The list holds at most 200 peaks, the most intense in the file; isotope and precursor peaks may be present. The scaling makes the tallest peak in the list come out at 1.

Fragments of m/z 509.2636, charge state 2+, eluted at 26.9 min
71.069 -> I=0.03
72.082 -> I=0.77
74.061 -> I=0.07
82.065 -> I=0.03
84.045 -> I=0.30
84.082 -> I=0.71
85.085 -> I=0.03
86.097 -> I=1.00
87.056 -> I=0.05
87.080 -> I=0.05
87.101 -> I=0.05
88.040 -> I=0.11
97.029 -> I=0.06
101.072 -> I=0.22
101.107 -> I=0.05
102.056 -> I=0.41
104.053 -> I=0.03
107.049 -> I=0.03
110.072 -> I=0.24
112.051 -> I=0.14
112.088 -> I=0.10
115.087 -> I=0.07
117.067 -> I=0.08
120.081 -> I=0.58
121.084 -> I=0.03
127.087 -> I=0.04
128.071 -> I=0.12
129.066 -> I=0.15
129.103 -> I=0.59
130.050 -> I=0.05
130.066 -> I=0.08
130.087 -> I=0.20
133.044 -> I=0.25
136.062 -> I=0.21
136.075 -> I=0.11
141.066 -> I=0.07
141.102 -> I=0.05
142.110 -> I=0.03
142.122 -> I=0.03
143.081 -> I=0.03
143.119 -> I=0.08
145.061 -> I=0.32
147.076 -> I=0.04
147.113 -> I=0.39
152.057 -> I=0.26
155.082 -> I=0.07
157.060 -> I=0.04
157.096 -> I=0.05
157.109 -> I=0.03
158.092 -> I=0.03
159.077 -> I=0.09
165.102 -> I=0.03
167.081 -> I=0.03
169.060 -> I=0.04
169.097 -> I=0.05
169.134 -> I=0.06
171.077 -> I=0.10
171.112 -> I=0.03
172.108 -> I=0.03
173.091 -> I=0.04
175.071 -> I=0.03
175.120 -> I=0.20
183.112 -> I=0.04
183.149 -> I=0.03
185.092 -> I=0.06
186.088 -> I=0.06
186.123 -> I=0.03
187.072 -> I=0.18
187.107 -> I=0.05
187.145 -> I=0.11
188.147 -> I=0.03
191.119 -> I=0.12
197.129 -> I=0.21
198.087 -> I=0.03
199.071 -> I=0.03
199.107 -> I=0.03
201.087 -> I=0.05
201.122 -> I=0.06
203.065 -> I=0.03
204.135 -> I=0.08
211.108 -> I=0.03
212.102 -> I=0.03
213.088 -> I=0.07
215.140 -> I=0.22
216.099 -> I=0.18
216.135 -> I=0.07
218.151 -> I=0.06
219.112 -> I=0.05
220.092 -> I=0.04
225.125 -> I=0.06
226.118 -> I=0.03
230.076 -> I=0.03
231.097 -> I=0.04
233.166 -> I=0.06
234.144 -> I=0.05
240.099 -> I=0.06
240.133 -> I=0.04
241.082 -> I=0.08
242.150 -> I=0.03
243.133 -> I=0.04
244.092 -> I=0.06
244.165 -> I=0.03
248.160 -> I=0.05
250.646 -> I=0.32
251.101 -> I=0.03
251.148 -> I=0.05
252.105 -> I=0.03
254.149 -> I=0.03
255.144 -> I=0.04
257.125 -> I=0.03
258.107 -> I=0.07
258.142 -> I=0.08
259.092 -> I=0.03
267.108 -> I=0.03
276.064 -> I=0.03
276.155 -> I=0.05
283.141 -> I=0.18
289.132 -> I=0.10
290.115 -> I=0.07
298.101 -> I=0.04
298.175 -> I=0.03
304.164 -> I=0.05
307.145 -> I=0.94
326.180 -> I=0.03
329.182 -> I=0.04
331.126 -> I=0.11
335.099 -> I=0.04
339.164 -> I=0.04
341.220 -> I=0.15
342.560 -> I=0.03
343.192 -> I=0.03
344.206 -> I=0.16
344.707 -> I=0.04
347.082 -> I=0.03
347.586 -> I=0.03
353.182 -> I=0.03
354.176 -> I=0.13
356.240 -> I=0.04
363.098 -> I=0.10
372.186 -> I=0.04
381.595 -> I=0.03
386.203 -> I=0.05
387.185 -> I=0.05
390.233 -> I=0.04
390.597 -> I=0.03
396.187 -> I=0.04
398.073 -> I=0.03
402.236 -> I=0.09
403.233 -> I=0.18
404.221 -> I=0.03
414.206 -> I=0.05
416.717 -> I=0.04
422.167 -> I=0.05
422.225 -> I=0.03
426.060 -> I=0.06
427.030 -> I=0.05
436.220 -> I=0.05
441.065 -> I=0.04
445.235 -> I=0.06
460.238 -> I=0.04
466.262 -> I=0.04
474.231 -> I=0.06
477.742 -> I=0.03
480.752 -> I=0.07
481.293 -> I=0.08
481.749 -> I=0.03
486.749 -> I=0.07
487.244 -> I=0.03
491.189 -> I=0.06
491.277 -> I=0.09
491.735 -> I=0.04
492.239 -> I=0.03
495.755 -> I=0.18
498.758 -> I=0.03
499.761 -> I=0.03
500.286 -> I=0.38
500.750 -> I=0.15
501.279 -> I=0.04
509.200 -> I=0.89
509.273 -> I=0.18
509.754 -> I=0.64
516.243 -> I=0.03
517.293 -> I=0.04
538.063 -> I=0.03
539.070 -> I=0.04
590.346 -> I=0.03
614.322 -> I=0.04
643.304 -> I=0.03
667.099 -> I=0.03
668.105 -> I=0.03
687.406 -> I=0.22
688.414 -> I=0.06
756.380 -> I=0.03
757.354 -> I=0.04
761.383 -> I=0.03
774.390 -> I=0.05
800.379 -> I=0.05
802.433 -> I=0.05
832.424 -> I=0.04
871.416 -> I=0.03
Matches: {"SGADPVTSVGK": 0.99}
Elemental formula: C42H72N12O17
Bonds covered: 6 of 10
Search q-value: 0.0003
From protein: Transcription factor IIIB 90 kDa subunit (BRF1, Q92994)
Taxon: Homo sapiens
Observed mass: 1016.513 Da
Labelled peaks: 72.082 immonium V, 84.082 immonium K-NH3, 129.103 y1-H2O, 147.113 y1, 145.061 b2, 687.406 y7, 130.087 y1-NH3, 216.099 b3, 344.206 y7(2+), 500.750 precursor-NH3(2+), 88.040 immonium D, 331.126 b4, 204.135 y2, 117.067 a2, 74.061 immonium T, 688.414 y7 isotope, 802.433 y8, 101.107 immonium K, 187.107 y2-NH3, 390.233 y4, 344.707 y7(2+) isotope, 871.416 b10, 186.123 y2-H2O, 85.085 immonium K-NH3 isotope, 198.087 b3-H2O

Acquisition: The sample was prepared from Homo sapiens. Proteolysis was carried out with trypsin. Frag. method: HCD.